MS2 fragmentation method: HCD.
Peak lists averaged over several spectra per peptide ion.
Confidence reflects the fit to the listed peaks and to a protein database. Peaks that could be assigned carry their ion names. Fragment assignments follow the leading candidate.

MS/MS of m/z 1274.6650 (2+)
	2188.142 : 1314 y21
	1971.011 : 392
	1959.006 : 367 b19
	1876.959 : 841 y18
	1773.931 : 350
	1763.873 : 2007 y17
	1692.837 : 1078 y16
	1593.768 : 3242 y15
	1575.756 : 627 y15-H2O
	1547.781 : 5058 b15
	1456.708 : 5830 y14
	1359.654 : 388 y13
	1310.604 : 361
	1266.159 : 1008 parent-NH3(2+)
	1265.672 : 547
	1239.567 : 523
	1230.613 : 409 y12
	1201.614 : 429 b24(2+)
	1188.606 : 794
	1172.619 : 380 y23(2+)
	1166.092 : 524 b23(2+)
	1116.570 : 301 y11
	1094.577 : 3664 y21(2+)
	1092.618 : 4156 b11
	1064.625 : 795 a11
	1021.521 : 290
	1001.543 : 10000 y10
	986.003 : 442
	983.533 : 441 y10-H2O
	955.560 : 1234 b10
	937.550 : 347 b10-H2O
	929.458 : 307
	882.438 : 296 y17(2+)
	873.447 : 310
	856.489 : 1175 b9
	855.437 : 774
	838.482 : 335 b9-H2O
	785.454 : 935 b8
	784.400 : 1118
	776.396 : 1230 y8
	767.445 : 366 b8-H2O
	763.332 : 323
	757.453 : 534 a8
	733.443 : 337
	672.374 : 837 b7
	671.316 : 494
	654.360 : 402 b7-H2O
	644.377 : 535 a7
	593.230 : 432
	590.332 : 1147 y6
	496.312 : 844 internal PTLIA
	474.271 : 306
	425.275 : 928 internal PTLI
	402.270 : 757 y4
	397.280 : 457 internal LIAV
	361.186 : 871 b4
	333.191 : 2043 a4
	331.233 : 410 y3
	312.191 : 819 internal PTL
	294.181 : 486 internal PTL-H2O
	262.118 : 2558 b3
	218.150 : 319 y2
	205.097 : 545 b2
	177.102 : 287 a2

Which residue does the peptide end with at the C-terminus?
Lysine, K.

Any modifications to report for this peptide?
No.

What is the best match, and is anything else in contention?
GFGVPTLIAVHPENDPKGEGMAIAK - very strong, 99%

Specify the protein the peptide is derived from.
Ketol-acid reductoisomerase (NADP(+)) (ilvC, P05793), residues 168 to 192.

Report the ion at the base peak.
m/z 1001.543 is due to y10, that is, the last 10 residues (PKGEGMAIAK), charge 1+.

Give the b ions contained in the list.
b2, b3, b4, b7, b8, b9, b10, b11, b15, b19, b23 and b24.

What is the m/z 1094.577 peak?
m/z 1094.577 is due to y21(2+), that is, the last 21 residues (PTLIAVHPENDPKGEGMAIAK), charge 2+.